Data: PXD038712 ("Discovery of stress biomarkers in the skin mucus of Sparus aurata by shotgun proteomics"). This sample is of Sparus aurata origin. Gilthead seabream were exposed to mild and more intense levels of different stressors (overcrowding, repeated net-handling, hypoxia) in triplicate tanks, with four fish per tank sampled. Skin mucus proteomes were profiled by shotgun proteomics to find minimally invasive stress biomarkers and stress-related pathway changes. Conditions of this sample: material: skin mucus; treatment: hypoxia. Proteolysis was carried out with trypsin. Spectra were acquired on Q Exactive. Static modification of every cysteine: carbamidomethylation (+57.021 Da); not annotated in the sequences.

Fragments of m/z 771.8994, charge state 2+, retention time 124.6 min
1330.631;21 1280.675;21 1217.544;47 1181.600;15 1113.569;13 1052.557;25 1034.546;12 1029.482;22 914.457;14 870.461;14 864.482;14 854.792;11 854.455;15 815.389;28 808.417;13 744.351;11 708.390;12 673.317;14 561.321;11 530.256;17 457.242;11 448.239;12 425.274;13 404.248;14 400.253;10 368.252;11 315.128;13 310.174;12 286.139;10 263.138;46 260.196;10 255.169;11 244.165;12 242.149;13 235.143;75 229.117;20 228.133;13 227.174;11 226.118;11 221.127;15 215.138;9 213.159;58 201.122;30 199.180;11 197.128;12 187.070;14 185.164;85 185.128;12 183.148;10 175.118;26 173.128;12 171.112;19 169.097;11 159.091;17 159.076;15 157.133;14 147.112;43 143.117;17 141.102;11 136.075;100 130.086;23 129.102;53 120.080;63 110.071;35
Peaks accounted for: {"147.11": "y(1)", "310.17": "y(2)", "457.24": "y(3)", "673.32": "y(5)", "744.35": "y(6)", "815.39": "y(7)", "914.46": "y(8)", "1029.48": "y(9)", "1217.54": "y(11)", "1330.63": "y(12)", "213.16": "b(2)", "129.10": "y(1)-H2O", "130.09": "y(1)-NH3", "185.16": "a(2)", "143.12": "internal IG-CO", "159.08": "internal AS", "171.11": "internal IG", "242.15": "internal VAA", "286.14": "internal DVA", "120.08": "immonium F", "136.08": "immonium Y"}
Match: IVIGMDVAASEFYK - almost certain, 99%
Theoretical neutral mass: 1541.7800 Da
Mass error: +2.8 ppm
Source protein: phosphopyruvate hydratase (ENO1, A0A671TM03)
Protein positions: 268-281
Species: Sparus aurata